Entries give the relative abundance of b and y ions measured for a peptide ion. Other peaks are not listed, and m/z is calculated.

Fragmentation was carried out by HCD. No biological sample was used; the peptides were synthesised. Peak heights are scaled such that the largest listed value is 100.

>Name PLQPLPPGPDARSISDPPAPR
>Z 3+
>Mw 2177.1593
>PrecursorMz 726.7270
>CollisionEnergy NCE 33
m/z,intensity,Annotation
211.144,13.0,b2
272.172,1.0,y2
339.203,20.0,b3
436.255,3.0,b4
537.314,100.0,y5
549.340,2.0,b5
583.817,4.0,y11^2+
766.894,2.0,y15^2+
815.421,8.0,y16^2+
920.489,14.0,y18^2+
984.518,1.0,y19^2+

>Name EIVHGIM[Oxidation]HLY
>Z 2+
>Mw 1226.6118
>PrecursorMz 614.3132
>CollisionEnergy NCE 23
m/z,intensity,Annotation
182.081,5.0,y1
243.134,14.0,b2
295.165,14.0,y2
342.202,5.0,b3
432.224,6.0,y3
443.716,22.0,y7^2+
467.234,38.0,b8^2+
479.261,13.0,b4
493.250,24.0,y8^2+
523.776,100.0,b9^2+
536.283,3.0,b5
549.792,4.0,y9^2+
579.260,4.0,y4
649.367,4.0,b6
692.344,2.0,y5
749.365,19.0,y6
796.402,7.0,b7
886.424,17.0,y7
933.461,16.0,b8
985.492,5.0,y8
1046.545,1.0,b9

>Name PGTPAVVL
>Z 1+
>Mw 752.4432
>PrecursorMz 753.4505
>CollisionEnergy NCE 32
m/z,intensity,Annotation
256.129,51.0,b3
424.219,63.0,b5
498.329,52.0,y5
523.287,100.0,b6
622.356,56.0,b7

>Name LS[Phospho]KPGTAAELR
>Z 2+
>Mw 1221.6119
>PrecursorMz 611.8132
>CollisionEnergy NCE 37
m/z,intensity,Annotation
175.119,11.0,y1
288.203,13.0,y2
407.725,12.0,y8^2+
488.283,4.0,y4
559.320,5.0,y5
660.367,6.0,y6
717.389,18.0,y7
814.442,100.0,y8
935.423,2.0,b9

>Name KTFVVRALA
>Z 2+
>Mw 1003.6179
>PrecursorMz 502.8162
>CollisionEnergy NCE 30
m/z,intensity,Annotation
203.139,2.0,y2
230.150,14.0,b2
366.232,2.0,b6^2+
377.218,2.0,b3
388.245,1.0,y7^2+
401.750,4.0,b7^2+
430.277,6.0,y4
458.292,13.0,b8^2+
476.287,4.0,b4
529.346,21.0,y5
575.355,2.0,b5
628.414,27.0,y6
731.456,1.0,b6
775.482,91.0,y7
802.493,1.0,b7
876.530,100.0,y8

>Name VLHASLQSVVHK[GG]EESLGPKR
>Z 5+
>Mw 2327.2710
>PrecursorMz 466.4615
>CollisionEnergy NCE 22
m/z,intensity,Annotation
213.160,2.0,b2
254.648,1.0,b5^2+
311.190,3.0,b6^2+
350.219,2.0,b3
375.219,9.0,b7^2+
418.735,1.0,b8^2+
432.234,3.0,y10^3+
465.256,17.0,y11^3+
498.279,11.0,y12^3+
508.288,11.0,b5
527.290,100.0,y13^3+
569.976,13.0,y14^3+
579.317,3.0,y9^2+
621.372,9.0,b6
647.847,3.0,y10^2+
697.381,3.0,y11^2+
749.430,2.0,b7
790.431,2.0,y13^2+

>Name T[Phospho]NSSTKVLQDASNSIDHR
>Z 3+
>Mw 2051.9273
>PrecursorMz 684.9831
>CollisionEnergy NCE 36
m/z,intensity,Annotation
175.119,19.0,y1
312.178,100.0,y2
314.164,2.0,y5^2+
350.139,1.0,b6^2+
371.186,3.0,y6^2+
414.702,6.0,y7^2+
427.205,13.0,y3
450.220,5.0,y8^2+
507.734,3.0,y9^2+
540.289,11.0,y4
571.763,2.0,y10^2+
627.321,24.0,y5
677.839,2.0,y12^2+
741.364,26.0,y6
741.887,3.0,y13^2+
828.396,36.0,y7
835.926,2.0,y15^2+
879.442,3.0,y16^2+
899.433,18.0,y8
911.423,1.0,b8
936.464,2.0,y17^2+
1014.460,21.0,y9
1142.518,8.0,y10
1255.603,11.0,y11
1354.671,4.0,y12

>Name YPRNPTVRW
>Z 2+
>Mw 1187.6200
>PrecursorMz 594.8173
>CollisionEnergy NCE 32
m/z,intensity,Annotation
205.097,87.1,y1
261.123,6.5,b2
361.198,11.3,y2
365.188,12.9,b6^2+
414.722,3.2,b7^2+
417.224,24.2,b3
460.267,6.5,y3
464.759,35.5,y7^2+
492.772,100.0,b8^2+
513.286,30.6,y8^2+
531.267,32.3,b4
658.367,69.3,y5
729.368,24.2,b6
772.410,64.5,y6
828.436,45.2,b7